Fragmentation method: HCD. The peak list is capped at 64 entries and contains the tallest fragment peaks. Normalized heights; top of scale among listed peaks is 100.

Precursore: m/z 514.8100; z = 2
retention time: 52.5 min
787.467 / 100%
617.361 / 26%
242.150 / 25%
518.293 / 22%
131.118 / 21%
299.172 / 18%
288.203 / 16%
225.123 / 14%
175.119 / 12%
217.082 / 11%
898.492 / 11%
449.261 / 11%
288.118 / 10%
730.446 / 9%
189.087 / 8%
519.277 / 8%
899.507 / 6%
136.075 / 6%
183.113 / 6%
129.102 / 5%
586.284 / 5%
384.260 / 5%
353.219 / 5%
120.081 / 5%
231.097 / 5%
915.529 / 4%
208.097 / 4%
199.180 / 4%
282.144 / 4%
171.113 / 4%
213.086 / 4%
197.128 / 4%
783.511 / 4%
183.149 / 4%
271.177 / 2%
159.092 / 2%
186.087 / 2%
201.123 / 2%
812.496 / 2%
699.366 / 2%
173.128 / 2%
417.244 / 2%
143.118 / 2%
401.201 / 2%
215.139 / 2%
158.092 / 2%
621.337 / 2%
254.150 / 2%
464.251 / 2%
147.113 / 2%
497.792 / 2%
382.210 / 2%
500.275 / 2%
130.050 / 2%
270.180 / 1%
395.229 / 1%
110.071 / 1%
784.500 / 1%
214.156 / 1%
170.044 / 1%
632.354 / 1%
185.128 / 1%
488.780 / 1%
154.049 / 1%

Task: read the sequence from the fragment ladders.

The neutral mass calculated from the precursor m/z 514.8100 and charge 2+ is 1027.605 Da.

The y series goes from the C-terminus, and its starting value is water plus a proton (19.018):
y1 175.119: +156.101 = R
y2 288.203: +113.084 = L/I
y3 417.244: +129.041 = E
y4 518.293: +101.049 = T
y5 617.361: +99.068 = V
y6 730.446: +113.085 = L/I
y7 787.467: +57.021 = G
y8 915.529: +128.062 = Q
From: last y ion; to: whole peptide (MH+); difference: 113.08 = L/I

With a proton (1.007) as the starting point, the b ladder from the N-terminus reads:
b2 242.150: +241.143 = a gap, perhaps L/I + Q
b3 299.172: +57.022 = G

Peptide matched to the spectrum: LQGLVTELR, computed mass 1027.603 Da. Telling L from I takes more than these masses.

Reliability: confident, 99%
Peak labels: 175.119 [y1 +R], 288.203 [y2 +L], 417.244 [y3 +E], 518.293 [y4 +T], 617.361 [y5 +V], 730.446 [y6 +L], 787.467 [y7 +G], 915.529 [y8 +Q], 242.150 [b2 +LQ], 299.172 [b3 +G], 158.092 [y1-NH3], 898.492 [y8-NH3], 449.261 [y8-H2O^2+], 225.123 [b2-NH3], 282.144 [b3-NH3], 395.229 [b4-NH3], 214.156 [a2], 271.177 [a3], 143.118 [GL-CO internal], 171.113 [GL internal], 173.128 [VT-CO internal], 183.113 [VT-H2O internal], 186.087 [QG internal], 201.123 [VT internal], 213.086 [TE-H2O internal], 231.097 [TE internal], 270.180 [GLV internal]